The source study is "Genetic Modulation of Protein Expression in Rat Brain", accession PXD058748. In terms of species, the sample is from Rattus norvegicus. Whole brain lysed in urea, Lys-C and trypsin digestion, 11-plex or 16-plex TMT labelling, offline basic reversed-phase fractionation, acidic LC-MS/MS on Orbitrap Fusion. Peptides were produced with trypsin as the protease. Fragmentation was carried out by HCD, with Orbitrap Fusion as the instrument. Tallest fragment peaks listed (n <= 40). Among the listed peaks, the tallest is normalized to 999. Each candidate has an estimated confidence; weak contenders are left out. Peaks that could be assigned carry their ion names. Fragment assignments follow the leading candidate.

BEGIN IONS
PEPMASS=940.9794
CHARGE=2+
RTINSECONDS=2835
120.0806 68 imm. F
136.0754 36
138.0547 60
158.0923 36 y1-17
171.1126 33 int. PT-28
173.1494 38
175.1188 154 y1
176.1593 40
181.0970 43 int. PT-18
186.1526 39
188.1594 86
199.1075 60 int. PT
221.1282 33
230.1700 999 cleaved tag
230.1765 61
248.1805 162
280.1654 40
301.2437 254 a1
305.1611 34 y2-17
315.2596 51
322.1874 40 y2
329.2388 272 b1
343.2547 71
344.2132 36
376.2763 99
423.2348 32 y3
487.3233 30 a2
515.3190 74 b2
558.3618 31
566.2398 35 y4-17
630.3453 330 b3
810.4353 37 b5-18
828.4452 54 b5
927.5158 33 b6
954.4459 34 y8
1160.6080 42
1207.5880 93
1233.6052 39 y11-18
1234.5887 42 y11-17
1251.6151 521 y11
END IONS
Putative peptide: (tmt)-VWDPTVGNSLC(cam)TFR (confidence 0.99)
Modified residues: a TMT 6/10/11-plex tag on the N-terminus and carbamidomethylation on C11
Formula: C81[13C]4H130N21[15N]O24S
Calculated monoisotopic mass: 1879.9454 Da
Precursor error: -0.6 ppm
Share of listed intensity explained: 76%
Species: Rattus norvegicus
Residues the ladder does not order: P4-T5, G7-C11